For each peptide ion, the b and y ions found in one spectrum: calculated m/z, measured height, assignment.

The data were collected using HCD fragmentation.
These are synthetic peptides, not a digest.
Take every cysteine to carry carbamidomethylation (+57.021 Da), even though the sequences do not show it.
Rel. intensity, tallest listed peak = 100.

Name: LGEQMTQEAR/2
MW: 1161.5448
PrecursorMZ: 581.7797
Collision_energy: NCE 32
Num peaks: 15
171.113 27 b2
175.119 19 y1
246.156 16 y2
300.155 17 b3
368.176 3 y6++
375.199 14 y3
428.214 13 b4
432.206 6 y7++
503.257 29 y4
604.305 100 y5
660.302 3 b6
735.345 87 y6
863.404 46 y7
992.447 12 y8
1049.468 49 y9

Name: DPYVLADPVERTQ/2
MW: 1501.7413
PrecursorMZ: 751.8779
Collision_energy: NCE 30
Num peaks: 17
147.076 19 y1
213.087 15 b2
248.124 2 y2
376.150 75 b3
404.225 7 y3
475.219 39 b4
533.268 3 y4
588.303 17 b5
659.340 8 b6
694.364 1 y12++
729.389 100 y6
774.367 5 b7
844.416 29 y7
915.453 43 y8
1028.537 62 y9
1127.605 15 y10
1290.669 6 y11

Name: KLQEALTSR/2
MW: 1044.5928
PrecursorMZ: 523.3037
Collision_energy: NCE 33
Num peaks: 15
175.119 8 y1
242.186 11 b2
262.151 4 y2
363.199 11 y3
370.245 6 b3
402.714 2 y7++
459.256 2 y8++
476.283 13 y4
499.287 3 b4
547.320 32 y5
570.325 2 b5
676.362 45 y6
683.409 2 b6
804.421 100 y7
917.505 64 y8

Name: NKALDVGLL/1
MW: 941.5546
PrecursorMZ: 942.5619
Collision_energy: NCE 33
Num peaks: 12
243.145 89 b2
245.186 4 y2
302.207 5 y3
314.182 100 b3
401.276 5 y4
427.266 75 b4
542.293 78 b5
629.387 4 y6
641.362 65 b6
698.383 35 b7
811.467 41 b8
828.519 9 y8

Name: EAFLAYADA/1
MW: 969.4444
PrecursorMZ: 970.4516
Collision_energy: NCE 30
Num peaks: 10
201.087 49 b2
205.082 13 y2
276.119 11 y3
348.155 100 b3
439.182 9 y4
461.239 32 b4
510.219 4 y5
532.277 39 b5
695.340 11 b6
766.377 2 b7

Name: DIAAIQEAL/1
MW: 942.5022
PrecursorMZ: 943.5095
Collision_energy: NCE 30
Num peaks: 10
132.102 5 y1
203.139 6 y2
229.118 15 b2
300.155 63 b3
371.193 100 b4
460.240 5 y4
484.277 20 b5
612.335 3 b6
741.378 8 b7
812.415 4 b8

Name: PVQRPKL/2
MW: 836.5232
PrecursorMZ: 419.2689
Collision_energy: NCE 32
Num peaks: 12
132.102 4 y1
197.128 15 b2
260.197 3 y2
325.187 2 b3
353.722 6 b6++
357.250 8 y3
370.742 2 y6++
481.288 6 b4
513.351 10 y4
641.409 100 y5
706.436 5 b6
740.478 82 y6

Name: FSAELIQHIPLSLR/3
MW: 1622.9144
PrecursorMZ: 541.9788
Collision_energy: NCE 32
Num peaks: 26
175.119 6 y1
235.108 21 b2
288.203 2 y2
293.190 5 y5++
306.145 1 b3
375.235 5 y3
418.261 7 y7++
435.187 3 b4
463.740 3 b8++
482.290 5 y8++
488.319 3 y4
520.282 2 b9++
538.832 8 y9++
548.271 2 b5
585.372 100 y5
595.374 14 y10++
659.896 10 y11++
695.414 27 y12++
698.456 19 y6
738.930 27 y13++
789.414 1 b7
835.515 23 y7
926.473 2 b8
963.573 17 y8
1076.657 5 y9
1189.742 1 y10

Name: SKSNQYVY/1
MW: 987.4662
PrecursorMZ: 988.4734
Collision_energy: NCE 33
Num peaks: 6
216.134 46 b2
303.166 17 b3
417.209 74 b4
545.268 63 b5
708.331 100 b6
807.400 83 b7

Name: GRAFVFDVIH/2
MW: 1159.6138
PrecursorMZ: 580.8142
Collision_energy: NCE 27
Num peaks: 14
156.077 100 y1
214.130 2 b2
269.161 17 y2
368.229 7 y3
397.203 4 b7++
446.737 4 b8++
483.256 2 y4
531.304 3 b5
630.325 2 y5
678.372 2 b6
793.399 30 b7
892.468 31 b8
947.499 1 y8
1005.552 57 b9

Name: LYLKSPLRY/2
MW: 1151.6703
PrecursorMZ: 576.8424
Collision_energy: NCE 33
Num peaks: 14
182.081 3 y1
277.155 57 b2
338.182 2 y2
382.227 13 y6++
390.239 5 b3
438.769 13 y7++
486.305 2 b8++
520.300 17 y8++
548.319 37 y4
605.366 5 b5
635.351 100 y5
763.446 79 y6
876.530 70 y7
1039.594 8 y8